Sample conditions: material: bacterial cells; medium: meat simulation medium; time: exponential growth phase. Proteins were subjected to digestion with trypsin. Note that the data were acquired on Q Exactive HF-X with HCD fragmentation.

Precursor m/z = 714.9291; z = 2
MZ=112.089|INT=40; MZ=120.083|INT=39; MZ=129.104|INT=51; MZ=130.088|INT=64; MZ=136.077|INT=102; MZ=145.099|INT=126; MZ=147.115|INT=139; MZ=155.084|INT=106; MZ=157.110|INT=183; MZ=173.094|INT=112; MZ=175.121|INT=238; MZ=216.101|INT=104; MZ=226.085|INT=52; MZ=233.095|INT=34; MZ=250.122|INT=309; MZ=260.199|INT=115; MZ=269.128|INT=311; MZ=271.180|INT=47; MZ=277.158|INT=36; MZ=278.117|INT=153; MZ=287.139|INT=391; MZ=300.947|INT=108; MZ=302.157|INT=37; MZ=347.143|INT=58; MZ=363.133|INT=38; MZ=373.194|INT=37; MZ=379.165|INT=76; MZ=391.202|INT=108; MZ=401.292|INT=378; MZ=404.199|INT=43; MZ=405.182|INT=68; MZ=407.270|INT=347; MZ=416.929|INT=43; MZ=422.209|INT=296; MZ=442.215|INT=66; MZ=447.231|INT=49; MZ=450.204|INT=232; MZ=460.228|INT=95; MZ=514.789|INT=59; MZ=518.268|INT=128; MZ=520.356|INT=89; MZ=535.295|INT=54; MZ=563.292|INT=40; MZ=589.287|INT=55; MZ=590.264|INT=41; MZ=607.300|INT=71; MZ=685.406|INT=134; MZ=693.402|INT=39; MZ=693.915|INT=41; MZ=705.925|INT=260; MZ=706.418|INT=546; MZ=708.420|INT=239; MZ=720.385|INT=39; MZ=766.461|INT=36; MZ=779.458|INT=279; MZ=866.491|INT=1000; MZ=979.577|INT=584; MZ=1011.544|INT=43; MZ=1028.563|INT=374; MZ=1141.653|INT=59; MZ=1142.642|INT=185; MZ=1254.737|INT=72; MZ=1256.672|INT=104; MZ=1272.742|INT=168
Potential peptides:
  RPVVSNLFDLLR (confidence 90%)
Modifications: none
Monoisotopic mass: 1427.8249 Da
Error: +13.1 ppm
Explained intensity: 27%
Order not shown by the fragments: P2-L7, F8-D9
Fragment annotation: {"y1": 175.121, "y3": 401.292, "y11": 1272.742, "b7": 766.461, "b9": 1028.563, "b9++": 514.789, "b10": 1141.653, "b11": 1254.737, "y1-H2O": 157.110, "y2-NH3": 271.180, "b9-NH3": 1011.544, "p-H2O++": 705.925, "p-NH3++": 706.418, "immonium R-NH3": 112.089, "immonium F": 120.083}
Likely interfering peptide: ATNYLSAGMIFLK (2+), giving y1 147.115, b2 173.094, y2 260.199, b3 287.139, y3 407.270, b4 450.204, y4 520.356, b5 563.292, y6 708.420, y7 779.458, y8 866.491, y9 979.577, y10 1142.642